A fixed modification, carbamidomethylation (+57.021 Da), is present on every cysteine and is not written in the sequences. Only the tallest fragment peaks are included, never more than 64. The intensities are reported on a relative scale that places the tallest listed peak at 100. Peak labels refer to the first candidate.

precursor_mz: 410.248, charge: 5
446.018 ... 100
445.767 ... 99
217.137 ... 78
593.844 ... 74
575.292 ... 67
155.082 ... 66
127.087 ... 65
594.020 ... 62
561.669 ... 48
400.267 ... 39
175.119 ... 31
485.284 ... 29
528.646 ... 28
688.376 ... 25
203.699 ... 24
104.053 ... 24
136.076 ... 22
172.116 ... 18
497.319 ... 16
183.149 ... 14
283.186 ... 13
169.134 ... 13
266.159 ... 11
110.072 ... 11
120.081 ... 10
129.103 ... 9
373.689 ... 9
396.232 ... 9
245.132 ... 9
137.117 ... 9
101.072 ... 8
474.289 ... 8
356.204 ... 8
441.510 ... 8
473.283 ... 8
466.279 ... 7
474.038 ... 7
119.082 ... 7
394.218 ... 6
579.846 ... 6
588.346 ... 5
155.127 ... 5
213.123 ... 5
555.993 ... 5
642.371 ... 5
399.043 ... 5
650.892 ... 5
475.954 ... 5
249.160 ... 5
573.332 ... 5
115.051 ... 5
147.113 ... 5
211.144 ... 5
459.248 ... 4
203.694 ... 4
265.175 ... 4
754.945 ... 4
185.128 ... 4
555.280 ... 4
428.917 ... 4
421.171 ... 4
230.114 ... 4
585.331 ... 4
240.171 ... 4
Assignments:
y1 +R: 175.12
y3 +PK: 400.27
y4 +P: 497.32
y11^2: 573.33
y15^3: 528.65
y16^3 +V: 561.67
y17^3 +P: 594.02
b2 +GP: 155.08
b14^3: 466.28
b15^3 +G: 485.28
a2: 127.09
a3: 240.17
First choice: GPLPVKRGPPPRSGGPPPKR
Match confidence: firm, 99%
Modifications: none
Matched intensity: 33%
Bonds covered: 10 of 19
From protein: RNA-binding motif protein, X chromosome (RBMX, P38159)
Residues: 145-164
Species: Homo sapiens

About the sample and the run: The biological source of the sample is Homo sapiens. Sample conditions: strain: HEK293; material: cells; method: SILAC labelling; fraction: 14. Digestion was done with trypsin. Spectra were acquired by HCD fragmentation.